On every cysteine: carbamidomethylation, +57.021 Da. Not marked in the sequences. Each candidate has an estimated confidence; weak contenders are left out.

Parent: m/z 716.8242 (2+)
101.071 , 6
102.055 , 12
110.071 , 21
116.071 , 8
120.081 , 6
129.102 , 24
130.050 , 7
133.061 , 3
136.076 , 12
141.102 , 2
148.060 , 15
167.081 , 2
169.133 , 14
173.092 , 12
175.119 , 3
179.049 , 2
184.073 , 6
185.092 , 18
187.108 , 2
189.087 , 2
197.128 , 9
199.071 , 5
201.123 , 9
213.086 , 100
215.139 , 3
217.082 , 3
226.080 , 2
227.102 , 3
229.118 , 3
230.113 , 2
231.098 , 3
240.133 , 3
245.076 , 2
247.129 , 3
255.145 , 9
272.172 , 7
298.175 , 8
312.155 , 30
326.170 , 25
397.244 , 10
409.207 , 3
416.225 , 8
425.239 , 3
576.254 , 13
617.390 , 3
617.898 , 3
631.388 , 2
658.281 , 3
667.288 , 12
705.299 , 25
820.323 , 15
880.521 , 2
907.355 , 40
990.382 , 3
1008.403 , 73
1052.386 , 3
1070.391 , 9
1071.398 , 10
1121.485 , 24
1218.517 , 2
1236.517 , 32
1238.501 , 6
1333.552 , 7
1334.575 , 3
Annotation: 175.119 is y1 +R, 272.172 is y2 +P, 416.225 is y4 +GS, 576.254 is y5 +C, 705.299 is y6 +E, 820.323 is y7 +D, 907.355 is y8 +S, 1008.403 is y9 +T, 1121.485 is y10 +I, 1236.517 is y11 +D, 667.288 is y12(2+) +P, 197.128 is b2 +VP, 312.155 is b3 +D, 425.239 is b4 +I, 255.145 is y2-17, 658.281 is y12-18(2+), 169.133 is a2, 397.244 is a4, 167.081 is int(SP-18), 185.092 is int(SP), 189.087 is int(TS), 201.123 is int(DI-28), 213.086 is int(PD), 215.139 is int(IT), 217.082 is int(DE-28), 229.118 is int(DI), 245.076 is int(DE), 326.170 is int(PDI), 102.055 is Imm-E
Assignment: VPDITSDECGSPR
Certainty: 99%
Alternatives: nothing close
Precursor mass error: +2.7 ppm
Share of listed intensity explained: 70%
Protein's organism: Homo sapiens
Neutral mass: 1431.634 Da
Order not shown by the fragments: G10-S11

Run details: The sample analysed here came from Homo sapiens. The study asks why the celiac disease associated HLA-DQ variants DQ2.5, DQ2.2 and DQ7.5 carry different disease risks by comparing the self-peptides they present. HLA-DQ molecules were affinity purified from nine EBV-transformed B-lymphoblastoid cell lines, three per DQ type, and the bound peptides were eluted. Each cell line had two biological experiments, each run in triplicate by LC-MS/MS, for label-free relative quantification and binding motif analysis. The sample: strain: EBV-transformed B-lymphoblastoid cell line; material: cells; medium: RPMI with 10% fetal calf serum; extract: HLA-DQ bound peptides, anti-DQ affinity purification and acid elution; method: nano-LC C18, Q Exactive data-dependent acquisition, positive mode. Tandem mass spectra were obtained by HCD.